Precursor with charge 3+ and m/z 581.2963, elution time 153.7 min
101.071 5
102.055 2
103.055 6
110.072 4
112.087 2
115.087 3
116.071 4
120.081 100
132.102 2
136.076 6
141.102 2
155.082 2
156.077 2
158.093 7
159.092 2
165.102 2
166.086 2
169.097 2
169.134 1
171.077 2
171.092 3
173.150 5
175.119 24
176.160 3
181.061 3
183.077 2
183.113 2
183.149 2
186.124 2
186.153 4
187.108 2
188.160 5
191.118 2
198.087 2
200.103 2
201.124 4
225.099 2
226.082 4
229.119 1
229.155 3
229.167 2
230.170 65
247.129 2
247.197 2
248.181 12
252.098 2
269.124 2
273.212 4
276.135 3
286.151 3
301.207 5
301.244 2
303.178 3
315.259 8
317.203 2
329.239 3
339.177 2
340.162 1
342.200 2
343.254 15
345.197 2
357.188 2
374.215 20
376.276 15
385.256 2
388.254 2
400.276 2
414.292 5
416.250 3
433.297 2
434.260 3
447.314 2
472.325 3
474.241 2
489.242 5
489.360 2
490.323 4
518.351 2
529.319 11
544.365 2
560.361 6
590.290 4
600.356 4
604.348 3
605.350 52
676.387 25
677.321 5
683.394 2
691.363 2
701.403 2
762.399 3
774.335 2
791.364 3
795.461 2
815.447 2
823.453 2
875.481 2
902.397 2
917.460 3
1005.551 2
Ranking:
  [TMT6plex]-IFDAFQNSTDAQR [99%]
Precursor mass error: +2.1 ppm
Intensity explained: 62%
Cleavages seen: 12 of 12
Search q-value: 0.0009
Measured neutral mass: 1740.867 Da
Peak labels: 120.08 = imm. F | 230.17 = intact tag | 605.35 = b3 | 676.39 = b4 | 175.12 = y1 | 374.22 = y3 | 343.25 = b1 | 315.26 = a1 | 158.09 = y1-NH3 | 677.32 = y6 | 489.24 = y4 | 101.07 = imm. Q | 490.32 = b2 | 590.29 = y5 | 286.15 = y2-NH3 | 303.18 = y2 | 791.36 = y7 | 276.14 = int(FQ) | 823.45 = b5 | 112.09 = imm. R-NH3 | 200.10 = int(AQ) | 774.34 = y7-NH3 | 357.19 = y3-NH3 | 795.46 = a5 | 902.40 = y8-NH3

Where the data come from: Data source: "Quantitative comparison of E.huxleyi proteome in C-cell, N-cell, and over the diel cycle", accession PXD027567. The sample under study is from Emiliania huxleyi. Digest: trypsin. Mass spectrometer: Q Exactive HF. Fragmentation method: HCD.